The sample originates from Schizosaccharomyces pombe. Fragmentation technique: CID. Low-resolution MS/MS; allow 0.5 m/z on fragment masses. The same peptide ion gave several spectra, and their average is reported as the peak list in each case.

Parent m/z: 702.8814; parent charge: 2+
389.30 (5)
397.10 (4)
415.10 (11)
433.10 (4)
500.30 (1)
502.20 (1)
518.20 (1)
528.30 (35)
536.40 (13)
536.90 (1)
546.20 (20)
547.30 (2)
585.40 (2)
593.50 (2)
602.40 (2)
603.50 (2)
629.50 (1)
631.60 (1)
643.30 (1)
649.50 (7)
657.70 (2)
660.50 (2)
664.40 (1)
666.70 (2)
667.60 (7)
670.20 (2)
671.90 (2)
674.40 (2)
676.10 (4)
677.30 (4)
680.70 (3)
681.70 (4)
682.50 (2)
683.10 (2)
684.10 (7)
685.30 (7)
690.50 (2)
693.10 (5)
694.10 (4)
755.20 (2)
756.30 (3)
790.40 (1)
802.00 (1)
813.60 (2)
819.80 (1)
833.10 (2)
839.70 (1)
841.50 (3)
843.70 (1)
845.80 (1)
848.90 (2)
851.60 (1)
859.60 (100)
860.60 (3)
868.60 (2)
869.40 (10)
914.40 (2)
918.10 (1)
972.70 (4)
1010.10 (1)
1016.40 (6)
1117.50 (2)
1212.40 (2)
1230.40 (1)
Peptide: C(pyrocam)STTLPIIFTIR (prob. 99%)
Modified residues: cyclised carbamidomethylation on C1
From protein: Pentafunctional AROM polypeptide (aro1, Q9P7R0)
Labelled peaks: 389.30 (y3); 536.40 (y4); 649.50 (y5); 859.60 (y7); 972.70 (y8); 433.10 (b4); 546.20 (b5); 756.30 (b7); 869.40 (b8); 1016.40 (b9); 415.10 (b4-H2O); 528.30 (b5-H2O); 547.30 (b5 iso1); 860.60 (y7 iso1)